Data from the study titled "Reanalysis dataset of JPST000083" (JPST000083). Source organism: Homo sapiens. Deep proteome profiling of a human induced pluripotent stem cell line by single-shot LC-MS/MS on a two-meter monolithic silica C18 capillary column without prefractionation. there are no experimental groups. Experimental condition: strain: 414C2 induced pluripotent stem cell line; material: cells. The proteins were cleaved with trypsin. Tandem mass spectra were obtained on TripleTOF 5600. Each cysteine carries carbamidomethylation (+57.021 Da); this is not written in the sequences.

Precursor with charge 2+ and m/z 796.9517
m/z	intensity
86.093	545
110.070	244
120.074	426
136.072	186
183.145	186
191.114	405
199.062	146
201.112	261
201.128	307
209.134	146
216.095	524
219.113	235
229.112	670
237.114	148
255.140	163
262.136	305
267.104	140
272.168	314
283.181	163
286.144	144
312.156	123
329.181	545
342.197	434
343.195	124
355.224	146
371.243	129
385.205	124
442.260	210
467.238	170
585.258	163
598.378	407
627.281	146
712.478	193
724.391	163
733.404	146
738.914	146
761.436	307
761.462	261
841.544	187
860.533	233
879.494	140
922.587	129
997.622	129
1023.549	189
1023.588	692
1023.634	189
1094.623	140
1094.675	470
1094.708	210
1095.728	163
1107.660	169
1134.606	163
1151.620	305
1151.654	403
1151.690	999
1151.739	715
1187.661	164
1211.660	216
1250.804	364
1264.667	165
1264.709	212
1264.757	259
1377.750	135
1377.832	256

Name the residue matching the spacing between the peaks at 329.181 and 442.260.
The distance between the peaks is 113.079, which fits the residue mass of leucine or isoleucine (L/I), 113.084.

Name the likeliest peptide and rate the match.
{"SQLLQYVYNLVPR": 0.99}

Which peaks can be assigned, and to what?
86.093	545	unknown
110.070	244	unknown
120.074	426	unknown
136.072	186	unknown
183.145	186	unknown
191.114	405	unknown
199.062	146	unknown
201.112	261	unknown
201.128	307	unknown
209.134	146	unknown
216.095	524	b2
219.113	235	unknown
229.112	670	unknown
237.114	148	unknown
255.140	163	y2-NH3
262.136	305	unknown
267.104	140	unknown
272.168	314	y2
283.181	163	unknown
286.144	144	unknown
312.156	123	b3-NH3
329.181	545	b3
342.197	434	unknown
343.195	124	unknown
355.224	146	unknown
371.243	129	y3
385.205	124	unknown
442.260	210	b4
467.238	170	unknown
585.258	163	unknown
598.378	407	y5
627.281	146	unknown
712.478	193	unknown
724.391	163	unknown
733.404	146	unknown
738.914	146	unknown
761.436	307	y6
761.462	261	unknown
841.544	187	unknown
860.533	233	unknown
879.494	140	unknown
922.587	129	unknown
997.622	129	unknown
1023.549	189	y8
1023.588	692	unknown
1023.634	189	unknown
1094.623	140	unknown
1094.675	470	unknown
1094.708	210	unknown
1095.728	163	unknown
1107.660	169	unknown
1134.606	163	y9-NH3
1151.620	305	y9
1151.654	403	unknown
1151.690	999	unknown
1151.739	715	unknown
1187.661	164	unknown
1211.660	216	unknown
1250.804	364	unknown
1264.667	165	unknown
1264.709	212	y10
1264.757	259	unknown
1377.750	135	unknown
1377.832	256	unknown